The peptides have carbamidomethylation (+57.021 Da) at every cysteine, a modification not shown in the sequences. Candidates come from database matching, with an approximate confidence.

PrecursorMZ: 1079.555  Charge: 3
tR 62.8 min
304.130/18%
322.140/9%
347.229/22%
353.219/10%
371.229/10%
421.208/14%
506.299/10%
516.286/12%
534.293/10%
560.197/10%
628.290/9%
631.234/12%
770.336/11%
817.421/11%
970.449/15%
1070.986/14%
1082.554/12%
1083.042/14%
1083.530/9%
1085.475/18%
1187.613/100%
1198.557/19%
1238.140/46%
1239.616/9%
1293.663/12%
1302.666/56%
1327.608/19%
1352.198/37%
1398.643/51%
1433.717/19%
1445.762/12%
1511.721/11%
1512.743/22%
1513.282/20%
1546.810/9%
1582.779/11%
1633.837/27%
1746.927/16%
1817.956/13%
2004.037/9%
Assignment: LVGTYVETPLCWAISTGSGRPEITSVDSLK, probability 90%
Mods: only the fixed ones
Molecular formula: C143H230N36O47S
Explained intensity: 68%
Cleavages seen: 14 of 29
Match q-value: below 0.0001
Measured neutral mass: 3235.643 Da
Residues whose order the peaks leave open: L1-V2, G3-T4, P9-L10, G17-D27, S28-K30
Peaks accounted for:
int. GTY-H2O 304.13
int. GTY 322.14
y3 347.23
b4-H2O 353.22
b4 371.23
int. VGTY 421.21
a5 506.30
b5-H2O 516.29
b5 534.29
int. PLCWA 628.29
y16 2+ 817.42
y20 2+ 1082.55
y22 2+ 1187.61
y23 2+ 1238.14
y24-H2O 2+ 1293.66
y24 2+ 1302.67
y25 2+ 1352.20
y26 2+ 1433.72
y14 1445.76
y28 2+ 1512.74
y15 1546.81
y16 1633.84
y17 1746.93
y18 1817.96
y19 2004.04
Probable second peptide in the scan: QAFDDAIAELDSLSEESYR [z=2] - y6 770.34, y8 970.45, y9 1085.48, y10 1198.56, y11 1327.61, y12 1398.64, y13 1511.72

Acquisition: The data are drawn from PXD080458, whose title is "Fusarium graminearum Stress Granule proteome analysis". This sample is of Fusarium graminearum origin. enzyme=trypsin. Source instrument: Q Exactive.